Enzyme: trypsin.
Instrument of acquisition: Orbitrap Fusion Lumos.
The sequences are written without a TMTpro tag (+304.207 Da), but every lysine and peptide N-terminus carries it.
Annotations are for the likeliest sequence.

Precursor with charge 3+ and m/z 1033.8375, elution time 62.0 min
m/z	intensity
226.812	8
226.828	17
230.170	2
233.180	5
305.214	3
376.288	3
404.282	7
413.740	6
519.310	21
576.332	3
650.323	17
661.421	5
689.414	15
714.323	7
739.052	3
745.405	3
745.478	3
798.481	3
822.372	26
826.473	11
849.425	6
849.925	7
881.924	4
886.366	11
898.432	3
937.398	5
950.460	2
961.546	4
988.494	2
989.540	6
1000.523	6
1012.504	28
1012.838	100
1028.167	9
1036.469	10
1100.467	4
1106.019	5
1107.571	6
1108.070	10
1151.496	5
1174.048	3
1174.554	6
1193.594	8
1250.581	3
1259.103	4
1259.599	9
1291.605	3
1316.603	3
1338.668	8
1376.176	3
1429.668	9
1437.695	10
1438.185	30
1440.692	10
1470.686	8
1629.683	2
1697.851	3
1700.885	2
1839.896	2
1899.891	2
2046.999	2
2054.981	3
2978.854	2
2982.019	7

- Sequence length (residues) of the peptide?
  21 residues.

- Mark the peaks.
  {"y5+": 714.32, "y7+ +GD": 886.37, "y9+ +VD": 1100.47, "b1+ +V": 404.28, "b2+ +D": 519.31, "b3+ +G": 576.33, "b4+ +L": 689.41, "b5+ +H": 826.47, "b5++": 413.74, "b6+ +Y": 989.54, "b9+ +FSD": 1338.67, "b12++ +NKD": 1000.52, "b14++ +VD": 1107.57, "b16++ +GD": 1193.59, "y5-CH4SO+": 650.32, "y7-CH4SO+": 822.37, "y8-CH4SO+": 937.40, "y9-CH4SO+": 1036.47, "y10-CH4SO+": 1151.50, "y12-CH4SO+": 1697.85, "y14-CH4SO+": 1899.89, "a1+": 376.29, "a4+": 661.42, "a5+": 798.48, "a6+": 961.55, "prec-CH4SO+++": 1012.50, "prec-NH3+++": 1028.17, "intact tag": 305.21, "prec-CH4SO+++ isotope": 1012.84, "b14++ isotope": 1108.07}

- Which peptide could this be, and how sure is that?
  VDGLHYFSDNKDVDGDQTYM[+15.9949]R (0.99)

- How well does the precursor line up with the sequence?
  Taking 1033.8373 as the calculated m/z, the error equals +0.2 ppm.